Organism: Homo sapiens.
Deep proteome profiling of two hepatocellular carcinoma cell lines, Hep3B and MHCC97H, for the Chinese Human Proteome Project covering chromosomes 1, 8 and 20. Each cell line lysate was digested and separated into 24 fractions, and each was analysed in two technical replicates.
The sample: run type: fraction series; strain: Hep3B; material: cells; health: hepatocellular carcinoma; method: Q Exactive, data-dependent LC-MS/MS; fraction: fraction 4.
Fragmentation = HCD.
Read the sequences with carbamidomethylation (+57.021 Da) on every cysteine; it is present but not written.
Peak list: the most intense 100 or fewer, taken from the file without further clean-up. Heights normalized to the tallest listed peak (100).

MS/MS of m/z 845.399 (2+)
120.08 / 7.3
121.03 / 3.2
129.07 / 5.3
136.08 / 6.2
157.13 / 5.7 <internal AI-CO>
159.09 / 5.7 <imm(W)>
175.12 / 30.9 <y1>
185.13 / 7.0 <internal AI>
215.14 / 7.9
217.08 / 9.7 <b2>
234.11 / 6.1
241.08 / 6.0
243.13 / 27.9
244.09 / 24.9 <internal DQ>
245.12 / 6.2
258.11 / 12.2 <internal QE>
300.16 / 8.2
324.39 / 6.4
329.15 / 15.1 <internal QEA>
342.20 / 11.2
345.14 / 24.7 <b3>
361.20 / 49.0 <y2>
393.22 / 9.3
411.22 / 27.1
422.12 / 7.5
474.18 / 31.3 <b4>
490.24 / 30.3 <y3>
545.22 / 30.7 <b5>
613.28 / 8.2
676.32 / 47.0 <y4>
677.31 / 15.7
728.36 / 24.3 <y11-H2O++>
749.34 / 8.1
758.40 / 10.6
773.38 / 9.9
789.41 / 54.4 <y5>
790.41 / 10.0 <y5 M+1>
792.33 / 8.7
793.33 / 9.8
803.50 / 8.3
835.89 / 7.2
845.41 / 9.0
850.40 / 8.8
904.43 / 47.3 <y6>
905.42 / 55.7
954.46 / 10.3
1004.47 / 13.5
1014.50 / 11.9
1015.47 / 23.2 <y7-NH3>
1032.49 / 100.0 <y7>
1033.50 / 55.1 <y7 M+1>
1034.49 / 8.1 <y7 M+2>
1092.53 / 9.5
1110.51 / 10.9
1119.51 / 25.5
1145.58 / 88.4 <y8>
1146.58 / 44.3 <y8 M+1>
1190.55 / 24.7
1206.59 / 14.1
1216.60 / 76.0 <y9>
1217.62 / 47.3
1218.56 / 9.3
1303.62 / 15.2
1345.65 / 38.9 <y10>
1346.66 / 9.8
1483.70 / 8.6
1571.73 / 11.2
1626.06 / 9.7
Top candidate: TDQEAIQDLWQ(+0.98)WR
How sure: almost certain
Competing matches: none
PTMs: deamidation on Q11; Chemical formula: C75H108N20O25; Theoretical neutral mass: 1688.7794 Da; Protein match: Nucleophosmin (NPM1, P06748); Organism: Homo sapiens; Precursor neutral mass: 1688.783 Da; Residues whose order the peaks leave open: T1-D2